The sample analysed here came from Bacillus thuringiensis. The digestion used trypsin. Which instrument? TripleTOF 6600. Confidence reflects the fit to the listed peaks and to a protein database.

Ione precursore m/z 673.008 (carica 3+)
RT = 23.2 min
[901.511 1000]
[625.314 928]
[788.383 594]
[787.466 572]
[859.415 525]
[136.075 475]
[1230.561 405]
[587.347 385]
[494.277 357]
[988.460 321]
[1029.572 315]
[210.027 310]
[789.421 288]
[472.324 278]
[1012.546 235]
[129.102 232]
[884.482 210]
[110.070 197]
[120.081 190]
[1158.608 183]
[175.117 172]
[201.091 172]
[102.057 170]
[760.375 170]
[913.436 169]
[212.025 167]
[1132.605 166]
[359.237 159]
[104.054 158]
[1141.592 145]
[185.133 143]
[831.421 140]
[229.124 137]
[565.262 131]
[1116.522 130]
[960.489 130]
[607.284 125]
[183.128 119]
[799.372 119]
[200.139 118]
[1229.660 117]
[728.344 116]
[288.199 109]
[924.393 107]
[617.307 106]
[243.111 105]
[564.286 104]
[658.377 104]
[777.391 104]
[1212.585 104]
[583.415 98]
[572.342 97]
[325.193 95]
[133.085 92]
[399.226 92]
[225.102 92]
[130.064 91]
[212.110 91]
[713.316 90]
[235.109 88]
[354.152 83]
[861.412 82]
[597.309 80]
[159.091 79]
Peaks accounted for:
- 104.054: imm(M)
- 110.070: imm(H)
- 136.075: imm(Y)
- 175.117: y1
- 225.102: b2
- 235.109: YA internal
- 243.111: QN internal
- 288.199: y2
- 359.237: y3
- 472.324: y4
- 494.277: b5
- 587.347: y5
- 625.314: b6
- 787.466: y7
- 788.383: b7
- 831.421: y15-H2O²⁺
- 859.415: b8
- 884.482: y8-NH3
- 901.511: y8
- 913.436: b17-NH3²⁺
- 988.460: b9
- 1012.546: y9-NH3
- 1029.572: y9
- 1116.522: b10
- 1141.592: y10-NH3
- 1158.608: y10
- 1229.660: y11
- 1230.561: b11
Proposed peptide: HSLGVMYAEQNLSDLALR [very high, 99%]
Modified residues: none
Chemical formula: C87H141N25O28S
Calculated mass: 2016.0099 Da
Share of listed intensity explained: 65%
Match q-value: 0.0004
Residues the ladder does not order: H1-S2, L3-V5, L12-S13